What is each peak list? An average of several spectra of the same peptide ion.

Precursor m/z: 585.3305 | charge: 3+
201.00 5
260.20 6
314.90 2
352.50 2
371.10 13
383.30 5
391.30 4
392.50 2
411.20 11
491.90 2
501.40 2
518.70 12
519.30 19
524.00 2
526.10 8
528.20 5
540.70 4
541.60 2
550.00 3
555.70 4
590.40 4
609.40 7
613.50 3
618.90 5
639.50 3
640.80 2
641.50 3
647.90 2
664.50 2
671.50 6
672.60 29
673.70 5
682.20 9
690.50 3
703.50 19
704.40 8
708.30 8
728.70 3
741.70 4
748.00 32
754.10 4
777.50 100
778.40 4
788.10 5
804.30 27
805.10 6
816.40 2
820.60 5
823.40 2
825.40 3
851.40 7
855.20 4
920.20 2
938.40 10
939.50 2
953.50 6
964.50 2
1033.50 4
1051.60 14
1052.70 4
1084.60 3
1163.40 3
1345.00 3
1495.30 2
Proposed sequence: ISPIPSIDDLIAQMLK
Posterior probability: 0.99
Not ruled out: n/a
Modified residues: none
Molecular formula: C79H136N18O24S
Monoisotopic mass: 1752.9696 Da
Share of listed intensity explained: 68%
Backbone bonds with an ion: 11 of 15
Protein: Dihydroxyacetone kinase 1 (dak1, O13902)
Protein positions: 229-244
Taxon: Schizosaccharomyces pombe
Residues the ladder does not order: I1-S2, P3-I4, P5-I7
Marked peaks:
201.00 5 b2
260.20 6 y2
314.90 2 ?
352.50 2 ?
371.10 13 ?
383.30 5 ?
391.30 4 y3
392.50 2 ?
411.20 11 b4
491.90 2 ?
501.40 2 ?
518.70 12 ?
519.30 19 y4
524.00 2 y9(2+)
526.10 8 b10(2+)
528.20 5 ?
540.70 4 ?
541.60 2 ?
550.00 3 ?
555.70 4 ?
590.40 4 y5
609.40 7 b12-H2O(2+)
613.50 3 ?
618.90 5 ?
639.50 3 ?
640.80 2 ?
641.50 3 ?
647.90 2 ?
664.50 2 ?
671.50 6 ?
672.60 29 y12(2+)
673.70 5 ?
682.20 9 b13(2+)
690.50 3 b7-H2O
703.50 19 y6
704.40 8 y6 iso1
708.30 8 b7
728.70 3 ?
741.70 4 ?
748.00 32 b14(2+)
754.10 4 ?
777.50 100 y14(2+)
778.40 4 ?
788.10 5 ?
804.30 27 b15(2+)
805.10 6 ?
816.40 2 y7
820.60 5 ?
823.40 2 b8
825.40 3 ?
851.40 7 ?
855.20 4 ?
920.20 2 ?
938.40 10 b9
939.50 2 b9 iso1
953.50 6 ?
964.50 2 ?
1033.50 4 b10-H2O
1051.60 14 b10
1052.70 4 b10 iso1
1084.60 3 ?
1163.40 3 ?
1345.00 3 ?
1495.30 2 ?

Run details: Biological source: Schizosaccharomyces pombe. For these spectra the fragmentation method was CID. Fragment tolerance: 0.5 m/z.